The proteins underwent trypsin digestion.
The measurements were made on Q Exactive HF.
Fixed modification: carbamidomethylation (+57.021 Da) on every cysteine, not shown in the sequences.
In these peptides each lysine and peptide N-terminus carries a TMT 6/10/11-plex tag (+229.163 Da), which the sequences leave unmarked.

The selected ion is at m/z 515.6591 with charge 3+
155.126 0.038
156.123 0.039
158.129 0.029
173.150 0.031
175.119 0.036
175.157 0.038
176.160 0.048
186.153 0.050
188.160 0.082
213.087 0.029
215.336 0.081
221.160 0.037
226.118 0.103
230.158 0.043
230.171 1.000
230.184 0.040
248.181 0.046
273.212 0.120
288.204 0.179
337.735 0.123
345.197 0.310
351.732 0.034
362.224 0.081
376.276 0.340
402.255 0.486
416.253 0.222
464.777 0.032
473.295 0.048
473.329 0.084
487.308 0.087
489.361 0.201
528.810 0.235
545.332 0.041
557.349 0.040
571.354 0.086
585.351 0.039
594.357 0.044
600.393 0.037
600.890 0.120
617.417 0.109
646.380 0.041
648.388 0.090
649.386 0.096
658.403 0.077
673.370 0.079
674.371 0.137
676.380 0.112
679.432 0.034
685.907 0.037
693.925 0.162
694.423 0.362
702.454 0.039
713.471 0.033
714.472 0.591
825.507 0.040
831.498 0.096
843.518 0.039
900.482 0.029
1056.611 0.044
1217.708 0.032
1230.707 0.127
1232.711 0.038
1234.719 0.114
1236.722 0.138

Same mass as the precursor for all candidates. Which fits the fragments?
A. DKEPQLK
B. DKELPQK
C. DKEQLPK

Candidate A.

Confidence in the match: very high, 99%
Fragment ions: 230.17 -> tag ion, 345.20 -> b1, 351.73 -> b2++, 376.28 -> y1, 416.25 -> b3++, 464.78 -> b4++, 489.36 -> y2, 528.81 -> b5++, 585.35 -> b6++, 600.39 -> y3-NH3, 600.89 -> y6++, 617.42 -> y3, 702.45 -> b2, 714.47 -> y4, 825.51 -> y5-H2O, 831.50 -> b3, 843.52 -> y5, 1056.61 -> b5